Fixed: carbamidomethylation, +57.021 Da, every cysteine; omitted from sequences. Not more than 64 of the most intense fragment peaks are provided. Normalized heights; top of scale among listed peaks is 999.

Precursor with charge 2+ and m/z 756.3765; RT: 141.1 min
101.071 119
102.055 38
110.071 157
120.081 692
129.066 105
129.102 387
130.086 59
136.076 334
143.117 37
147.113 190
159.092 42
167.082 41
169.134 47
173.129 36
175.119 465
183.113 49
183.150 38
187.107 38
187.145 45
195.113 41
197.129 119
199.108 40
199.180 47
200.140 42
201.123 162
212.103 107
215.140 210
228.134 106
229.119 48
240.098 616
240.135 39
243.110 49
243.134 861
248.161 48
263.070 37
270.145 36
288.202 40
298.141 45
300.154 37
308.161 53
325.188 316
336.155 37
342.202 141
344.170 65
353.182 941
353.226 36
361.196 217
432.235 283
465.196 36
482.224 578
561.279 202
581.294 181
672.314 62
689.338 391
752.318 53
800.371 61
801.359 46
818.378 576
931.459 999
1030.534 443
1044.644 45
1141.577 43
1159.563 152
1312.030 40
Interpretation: (-17.03)-QQLEVLEQEAWR (99%)
Modifications: cyclisation to pyroglutamate on the N-terminus; Calculated mass: 1510.7416 Da; Matched intensity: 72%; Bond coverage: 10 of 11; From protein: Centrosome-associated protein CEP250 (CEP250, Q9BV73); Position in protein: 477-488; Organism: Homo sapiens
Marked peaks:
101.071  imm Q
102.055  imm E
159.092  imm W
175.119  y1
201.123  int EV-CO
212.103  a2
215.140  int LE-CO
229.119  int EV
240.098  b2
243.134  int LE
325.188  a3
336.155  b3-NH3
342.202  int LEV
344.170  y2-NH3
353.182  b3
361.196  y2
432.235  y3
465.196  b4-NH3
482.224  b4
561.279  y4
581.294  b5
672.314  y5-NH3
689.338  y5
800.371  y6-H2O
801.359  y6-NH3
818.378  y6
931.459  y7
1030.534  y8
1141.577  y9-H2O
1159.563  y9

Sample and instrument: Biological source: Homo sapiens. Sample conditions: material: purified centrosomes; extract: centrosome fraction; method: nanoLC-MS/MS, Q Exactive. Digestion: trypsin. Peptide fragmentation: HCD.